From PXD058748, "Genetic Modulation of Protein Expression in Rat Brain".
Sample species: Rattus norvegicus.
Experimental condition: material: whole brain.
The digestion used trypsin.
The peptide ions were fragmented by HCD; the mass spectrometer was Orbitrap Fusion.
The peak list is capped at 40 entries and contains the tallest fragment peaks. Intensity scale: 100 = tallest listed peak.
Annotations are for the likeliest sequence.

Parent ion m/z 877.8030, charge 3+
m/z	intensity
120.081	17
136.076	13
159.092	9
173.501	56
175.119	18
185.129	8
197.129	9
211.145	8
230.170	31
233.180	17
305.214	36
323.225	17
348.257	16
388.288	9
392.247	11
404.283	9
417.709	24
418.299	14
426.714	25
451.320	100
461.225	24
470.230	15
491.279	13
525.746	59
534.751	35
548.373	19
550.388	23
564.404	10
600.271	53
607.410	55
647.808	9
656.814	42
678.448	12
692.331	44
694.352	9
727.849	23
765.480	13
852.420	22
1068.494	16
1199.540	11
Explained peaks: y1 +K(tmtpro) 451.320, y2 +V 550.388, y3 +G 607.410, y4 +A 678.448, y5 +S 765.480, b1 +(tmtpro)-S 392.247, b5 694.352, b7 +SA 852.420, b9 +SE 1068.494, b10 +M 1199.540, whole tag 305.214
Peptide matches:
1. (tmtpro)-SGGMGSASEMLAALAVESAGVK(tmtpro) [0.90]
PTMs: a TMTpro tag on the N-terminus and a TMTpro tag on K22; Calculated mass: 2630.3905 Da; Precursor error: -1.3 ppm; Backbone bonds with an ion: 10 of 21; Protein: A-kinase anchor protein 12 (Akap12, Q5QD51); Location: 1575-1596; Species: Rattus norvegicus; Order not fixed by the main ion series: G2-G5, S6-A7, S8-E9, L11-E17